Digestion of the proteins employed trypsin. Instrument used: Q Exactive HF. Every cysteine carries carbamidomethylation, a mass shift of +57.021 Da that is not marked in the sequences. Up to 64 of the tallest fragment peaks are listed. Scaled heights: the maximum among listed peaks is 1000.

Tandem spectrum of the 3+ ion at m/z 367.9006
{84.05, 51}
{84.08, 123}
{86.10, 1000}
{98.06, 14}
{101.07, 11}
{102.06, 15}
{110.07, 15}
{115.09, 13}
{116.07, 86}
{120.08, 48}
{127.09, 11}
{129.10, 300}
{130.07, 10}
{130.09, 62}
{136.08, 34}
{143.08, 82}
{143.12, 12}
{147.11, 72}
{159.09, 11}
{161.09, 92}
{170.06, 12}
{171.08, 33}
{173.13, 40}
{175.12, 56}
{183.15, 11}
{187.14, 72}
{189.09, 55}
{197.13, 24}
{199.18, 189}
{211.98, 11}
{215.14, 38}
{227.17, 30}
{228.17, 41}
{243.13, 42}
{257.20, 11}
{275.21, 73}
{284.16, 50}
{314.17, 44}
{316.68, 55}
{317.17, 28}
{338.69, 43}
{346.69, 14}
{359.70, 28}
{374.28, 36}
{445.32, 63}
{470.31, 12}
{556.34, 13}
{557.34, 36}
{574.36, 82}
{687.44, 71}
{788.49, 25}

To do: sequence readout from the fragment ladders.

With m/z 367.9006 and charge 3+, the precursor has a neutral mass of 1100.680 Da.

y ions read from the C-terminal end; the starting point is water plus a proton (19.018):
y1 147.11: +128.09 = K
y2 275.21: +128.10 = K
y3 374.28: +99.07 = V
y4 445.32: +71.04 = A
y5 574.36: +129.04 = E
y6 687.44: +113.08 = L/I
y7 788.49: +101.05 = T
Between the last y ion and the whole peptide (MH+): 313.20 = a gap (residues unknown)

Sequence with mass gaps: <gap 313.20>TLEAVKK. Mass does not tell L from I, so L stands for either.

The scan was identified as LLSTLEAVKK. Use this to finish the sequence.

- LLS: calculated 313.200, observed 313.20
Peptide mass: 1100.681 Da (calculated).

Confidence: 0.99
Fragment matches: y1 = 147.11; y2 = 275.21; y3 = 374.28; y4 = 445.32; y5 = 574.36; y6 = 687.44; y7 = 788.49; b2 = 227.17; y1-H2O = 129.10; y1-NH3 = 130.09; y2-H2O = 257.20; y5-H2O = 556.34; a2 = 199.18; internal ST-CO = 161.09; internal ST-H2O = 171.08; internal TL-CO = 187.14; internal ST = 189.09; internal TL-H2O = 197.13; internal TL = 215.14; internal VK = 228.17; internal LE = 243.13; internal LEA = 314.17; immonium E-H2O = 84.05; immonium K-NH3 = 84.08; immonium L/I = 86.10; immonium E = 102.06